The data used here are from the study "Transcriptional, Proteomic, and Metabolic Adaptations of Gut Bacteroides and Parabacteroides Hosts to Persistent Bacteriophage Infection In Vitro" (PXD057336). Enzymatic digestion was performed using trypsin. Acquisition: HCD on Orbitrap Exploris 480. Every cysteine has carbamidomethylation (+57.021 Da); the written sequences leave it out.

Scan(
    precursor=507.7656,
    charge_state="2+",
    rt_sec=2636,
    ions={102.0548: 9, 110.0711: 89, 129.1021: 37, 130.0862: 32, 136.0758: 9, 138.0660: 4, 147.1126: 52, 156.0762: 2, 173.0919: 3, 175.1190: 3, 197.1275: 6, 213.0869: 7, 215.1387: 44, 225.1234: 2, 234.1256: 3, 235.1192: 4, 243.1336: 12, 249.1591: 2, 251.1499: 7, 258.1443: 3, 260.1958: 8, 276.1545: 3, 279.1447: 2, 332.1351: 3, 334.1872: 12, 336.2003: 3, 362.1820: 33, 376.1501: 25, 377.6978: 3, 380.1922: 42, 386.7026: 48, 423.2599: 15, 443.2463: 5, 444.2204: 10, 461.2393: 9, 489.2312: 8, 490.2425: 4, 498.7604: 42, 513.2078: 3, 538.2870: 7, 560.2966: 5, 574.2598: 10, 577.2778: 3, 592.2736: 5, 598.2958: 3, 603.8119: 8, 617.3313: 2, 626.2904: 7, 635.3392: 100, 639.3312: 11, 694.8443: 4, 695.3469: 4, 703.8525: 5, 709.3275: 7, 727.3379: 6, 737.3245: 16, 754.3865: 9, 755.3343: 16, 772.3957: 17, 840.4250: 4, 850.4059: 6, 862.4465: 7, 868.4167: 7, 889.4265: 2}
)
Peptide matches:
#1 ELHPDYLK [very strong, 99%]
Mods: none
Elemental formula: C47H71N11O14
Share of listed intensity explained: 84%
Bond coverage: 7 of 7
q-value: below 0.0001
Neutral mass: 1013.517 Da
Residues whose order the peaks leave open: none
Peak annotations:
a(1) 102.0548
Imm-H 110.0711
y(1)-H2O 129.1021
y(1)-NH3 130.0862
Imm-Y 136.0758
y(1) 147.1126
internal PD 213.0869
a(2) 215.1387
b(2)-H2O 225.1234
internal HP 235.1192
b(2) 243.1336
internal LH 251.1499
y(2) 260.1958
b(3)-H2O 362.1820
internal PDY 376.1501
y(6)-H2O^2+ 377.6978
b(3) 380.1922
y(6)^2+ 386.7026
y(3) 423.2599
y(7)^2+ 443.2463
internal PDYL 489.2312
precursor-H2O^2+ 498.7604
internal HPDY 513.2078
y(4) 538.2870
b(5)-H2O 574.2598
b(5) 592.2736
y(5)-H2O 617.3313
y(5) 635.3392
a(6) 727.3379
b(6)-H2O 737.3245
y(6)-H2O 754.3865
b(6) 755.3343
y(6) 772.3957
a(7) 840.4250
b(7)-H2O 850.4059
b(7) 868.4167